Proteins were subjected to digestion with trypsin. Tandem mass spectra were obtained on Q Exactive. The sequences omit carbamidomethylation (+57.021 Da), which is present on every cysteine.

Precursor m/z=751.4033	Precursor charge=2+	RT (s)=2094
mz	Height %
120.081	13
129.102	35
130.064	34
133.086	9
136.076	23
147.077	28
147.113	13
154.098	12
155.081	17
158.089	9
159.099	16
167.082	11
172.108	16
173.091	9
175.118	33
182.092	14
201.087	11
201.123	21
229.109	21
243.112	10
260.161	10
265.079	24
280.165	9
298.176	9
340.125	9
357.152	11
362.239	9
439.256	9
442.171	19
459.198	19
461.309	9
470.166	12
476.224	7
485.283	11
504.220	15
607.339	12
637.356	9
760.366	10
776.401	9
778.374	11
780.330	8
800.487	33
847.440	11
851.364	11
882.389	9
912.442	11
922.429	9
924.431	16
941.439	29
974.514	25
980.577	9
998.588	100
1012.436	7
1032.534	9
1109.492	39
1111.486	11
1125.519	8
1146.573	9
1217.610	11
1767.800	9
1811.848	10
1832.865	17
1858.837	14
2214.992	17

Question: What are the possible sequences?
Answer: AGNNFPTPLEVSKK [0.99]

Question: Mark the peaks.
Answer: 120.081 -> immonium F, 129.102 -> y1-H2O, 147.113 -> y1, 340.125 -> b4-NH3, 357.152 -> b4, 362.239 -> y3, 439.256 -> int(PLEV), 461.309 -> y4, 476.224 -> a5, 504.220 -> b5, 637.356 -> int(PTPLEV), 800.487 -> y7, 980.577 -> y9-H2O, 998.588 -> y9

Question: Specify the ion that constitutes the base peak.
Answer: The peak at m/z 998.588 is y9: the last 9 residues (PTPLEVSKK), charge 1+.

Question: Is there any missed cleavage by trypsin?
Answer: missed=1; after K13.